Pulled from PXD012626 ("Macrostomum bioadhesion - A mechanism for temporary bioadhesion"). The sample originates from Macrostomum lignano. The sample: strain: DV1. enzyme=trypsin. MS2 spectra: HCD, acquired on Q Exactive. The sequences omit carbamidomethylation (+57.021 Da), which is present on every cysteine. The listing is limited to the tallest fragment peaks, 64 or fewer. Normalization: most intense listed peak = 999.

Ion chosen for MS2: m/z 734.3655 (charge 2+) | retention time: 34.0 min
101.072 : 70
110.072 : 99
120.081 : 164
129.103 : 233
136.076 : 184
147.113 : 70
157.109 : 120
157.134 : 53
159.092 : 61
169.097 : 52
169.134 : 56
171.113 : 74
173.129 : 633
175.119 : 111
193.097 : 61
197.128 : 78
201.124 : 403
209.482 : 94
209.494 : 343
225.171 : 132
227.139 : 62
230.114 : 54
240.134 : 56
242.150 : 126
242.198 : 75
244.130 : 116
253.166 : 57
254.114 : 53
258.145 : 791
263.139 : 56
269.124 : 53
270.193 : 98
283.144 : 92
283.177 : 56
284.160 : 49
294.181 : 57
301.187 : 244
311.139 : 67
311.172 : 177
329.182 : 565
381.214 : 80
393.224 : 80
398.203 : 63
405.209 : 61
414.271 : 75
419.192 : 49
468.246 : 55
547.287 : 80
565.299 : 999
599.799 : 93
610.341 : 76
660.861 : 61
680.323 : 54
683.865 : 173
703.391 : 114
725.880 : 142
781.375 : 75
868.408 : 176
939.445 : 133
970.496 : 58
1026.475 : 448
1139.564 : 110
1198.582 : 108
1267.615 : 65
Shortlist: {"SLGAISASTDPSSFK": 0.90}
Modifications: none; Chemical formula: C63H102N16O24; Calculated monoisotopic mass: 1466.7253 Da; Error: -6.0 ppm; Matched intensity: 63%; Bond coverage: 13 of 14; Precursor neutral mass: 1466.716 Da; Residues whose order the peaks leave open: S1-L2
Peaks accounted for:
120.081  imm(F)
129.103  y1-H2O
147.113  y1
171.113  internal-LG
173.129  a2
201.124  b2
240.134  b3-H2O
242.150  internal-LGA
258.145  b3
294.181  y2
301.187  a4
311.172  b4-H2O
329.182  b4
381.214  y3
419.192  internal-PSSF
468.246  y4
547.287  y5-H2O
565.299  y5
680.323  y6
781.375  y7
868.408  y8
939.445  y9
1026.475  y10
1139.564  y11
1267.615  y13